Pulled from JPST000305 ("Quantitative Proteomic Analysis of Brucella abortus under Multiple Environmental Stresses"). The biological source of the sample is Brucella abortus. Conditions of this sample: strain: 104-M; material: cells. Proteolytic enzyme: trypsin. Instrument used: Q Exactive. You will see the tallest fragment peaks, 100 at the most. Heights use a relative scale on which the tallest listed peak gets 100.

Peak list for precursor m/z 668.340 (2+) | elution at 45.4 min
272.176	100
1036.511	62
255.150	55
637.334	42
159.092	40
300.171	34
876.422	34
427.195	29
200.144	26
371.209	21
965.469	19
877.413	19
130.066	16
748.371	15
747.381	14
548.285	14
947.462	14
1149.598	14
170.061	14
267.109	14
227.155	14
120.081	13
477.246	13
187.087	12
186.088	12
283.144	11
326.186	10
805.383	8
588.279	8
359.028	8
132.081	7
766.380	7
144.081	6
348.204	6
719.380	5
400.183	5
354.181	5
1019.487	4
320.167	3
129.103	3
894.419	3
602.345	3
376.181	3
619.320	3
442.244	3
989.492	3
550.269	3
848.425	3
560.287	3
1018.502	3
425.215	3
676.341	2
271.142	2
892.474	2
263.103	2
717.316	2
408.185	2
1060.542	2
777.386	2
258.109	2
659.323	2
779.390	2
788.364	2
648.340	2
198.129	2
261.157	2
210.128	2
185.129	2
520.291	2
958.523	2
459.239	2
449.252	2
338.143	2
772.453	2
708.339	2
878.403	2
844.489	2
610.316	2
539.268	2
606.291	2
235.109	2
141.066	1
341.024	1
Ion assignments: 427.195 -> y4, 637.334 -> y6, 766.380 -> y7, 965.469 -> y9, 1036.511 -> y10, 1149.598 -> y11, 300.171 -> b2, 371.209 -> b3, 442.244 -> b4, 619.320 -> y6-H2O, 748.371 -> y7-H2O, 876.422 -> y8-H2O, 877.413 -> y8-NH3, 947.462 -> y9-H2O, 1018.502 -> y10-H2O, 1019.487 -> y10-NH3, 892.474 -> b8-NH3, 272.176 -> a2, 185.129 -> internal LA, 258.109 -> internal QE, 267.109 -> internal HE, 271.142 -> internal AAQ, 348.204 -> internal PLH, 400.183 -> internal AAQE, 477.246 -> internal EPLH, 548.285 -> internal PLHEA, 159.092 -> imm. W
Best hit: WLAAQEPLHEAA
Match confidence: very high
Other possibilities: none close
Matched intensity: 62%; Bond coverage: 7 of 11; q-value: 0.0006; Source protein: Thioredoxin reductase (trxB, Q57C14); Protein positions: 312-323; Cleavage: one end was not made by the enzyme